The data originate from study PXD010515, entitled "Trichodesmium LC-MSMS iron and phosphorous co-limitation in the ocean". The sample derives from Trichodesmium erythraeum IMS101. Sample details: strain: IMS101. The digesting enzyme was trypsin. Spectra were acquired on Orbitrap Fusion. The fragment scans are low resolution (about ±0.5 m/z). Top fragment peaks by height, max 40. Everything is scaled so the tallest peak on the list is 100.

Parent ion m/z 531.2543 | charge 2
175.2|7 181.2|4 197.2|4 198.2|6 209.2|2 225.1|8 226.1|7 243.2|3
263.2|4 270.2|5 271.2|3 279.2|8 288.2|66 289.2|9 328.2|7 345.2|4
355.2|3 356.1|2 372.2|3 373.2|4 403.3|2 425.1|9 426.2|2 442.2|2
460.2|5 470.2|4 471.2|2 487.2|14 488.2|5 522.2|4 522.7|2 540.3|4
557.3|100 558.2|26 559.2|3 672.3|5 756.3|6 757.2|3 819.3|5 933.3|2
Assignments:
175.2 y1
288.2 y2
403.3 y3
460.2 y4
557.3 y5
279.2 y5 2+
672.3 y6
819.3 y7
243.2 b2
442.2 y4-H2O
540.3 y5-NH3
225.1 b2-H2O
372.2 b3-H2O
373.2 b3-NH3
487.2 b4-H2O
756.3 b7-H2O
522.2 precursor-H2O 2+
558.2 y5 13C
Top candidate: QNFDPGDIR (prob. 0.99)
Molecular formula: C45H68N14O16 | Share of listed intensity explained: 75% | Backbone bonds with an ion: 7 of 8 | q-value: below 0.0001 | Taxon: Trichodesmium erythraeum | Measured neutral mass: 1060.494 Da